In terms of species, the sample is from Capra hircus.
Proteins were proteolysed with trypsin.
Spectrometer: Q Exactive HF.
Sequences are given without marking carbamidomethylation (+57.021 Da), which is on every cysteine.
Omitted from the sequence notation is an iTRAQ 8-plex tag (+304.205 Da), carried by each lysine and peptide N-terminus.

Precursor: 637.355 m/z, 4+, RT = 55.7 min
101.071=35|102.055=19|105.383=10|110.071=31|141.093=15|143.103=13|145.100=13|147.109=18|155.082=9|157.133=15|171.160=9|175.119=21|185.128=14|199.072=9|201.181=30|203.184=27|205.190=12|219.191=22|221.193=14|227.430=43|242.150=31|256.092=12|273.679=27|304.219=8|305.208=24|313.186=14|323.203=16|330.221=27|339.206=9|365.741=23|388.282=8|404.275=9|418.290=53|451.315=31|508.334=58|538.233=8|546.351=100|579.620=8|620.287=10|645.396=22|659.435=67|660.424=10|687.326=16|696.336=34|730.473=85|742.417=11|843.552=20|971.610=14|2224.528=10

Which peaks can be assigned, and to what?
{"451.32": "y1 +K", "508.33": "y2 +G", "645.40": "y3 +H", "323.20": "y3²⁺", "696.34": "y10²⁺", "418.29": "b1 +L", "546.35": "b2 +Q", "659.44": "b3 +L", "730.47": "b4 +A", "843.55": "b5 +L", "971.61": "b6 +Q", "742.42": "y4-NH3", "687.33": "y10-H2O²⁺", "157.13": "internal LA-CO", "185.13": "internal LA", "242.15": "internal QL", "313.19": "internal QLA", "101.07": "immonium Q", "102.06": "immonium E", "110.07": "immonium H", "305.21": "tag ion"}

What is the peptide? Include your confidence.
LQLALQALGSEEETNHGK
Posterior probability: 0.99